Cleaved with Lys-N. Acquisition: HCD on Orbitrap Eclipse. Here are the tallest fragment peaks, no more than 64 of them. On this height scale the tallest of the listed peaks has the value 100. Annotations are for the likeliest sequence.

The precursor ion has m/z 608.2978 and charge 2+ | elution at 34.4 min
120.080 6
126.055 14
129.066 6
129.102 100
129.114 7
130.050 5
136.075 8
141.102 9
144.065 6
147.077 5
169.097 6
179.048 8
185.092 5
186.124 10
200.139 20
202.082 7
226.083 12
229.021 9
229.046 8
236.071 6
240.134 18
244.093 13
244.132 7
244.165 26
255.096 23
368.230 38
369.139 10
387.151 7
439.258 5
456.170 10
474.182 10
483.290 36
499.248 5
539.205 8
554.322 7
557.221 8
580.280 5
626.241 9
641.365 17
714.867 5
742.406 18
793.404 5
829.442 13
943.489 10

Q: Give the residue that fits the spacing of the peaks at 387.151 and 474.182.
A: Difference 87.031, in line with serine (S) (residue mass 87.032).

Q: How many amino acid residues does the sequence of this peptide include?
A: Number of residues: 12.

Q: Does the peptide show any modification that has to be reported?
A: Reportable modification: yes; acetylation on the N-terminus.

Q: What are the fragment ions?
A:
244.17: y2
483.29: y5
554.32: y6
641.37: y7
742.41: y8
829.44: y9
943.49: y10
144.07: b1
387.15: b3
474.18: b4
368.23: y4-H2O
255.10: b2-H2O
369.14: b3-H2O
456.17: b4-H2O
557.22: b5-H2O
240.13: APA internal

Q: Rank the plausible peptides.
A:
1. [+42.0106]-TENSTSAPAAKP	0.99

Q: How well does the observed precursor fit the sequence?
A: Compared with the calculated m/z (608.2962), the error amounts to +2.6 ppm.

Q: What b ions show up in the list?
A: b1, b3 and b4.

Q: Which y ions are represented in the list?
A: y2, y5, y6, y7, y8, y9 and y10.

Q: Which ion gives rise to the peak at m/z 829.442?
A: You are looking at y9 at m/z 829.442, which corresponds to the last 9 residues (STSAPAAKP), charge 1+.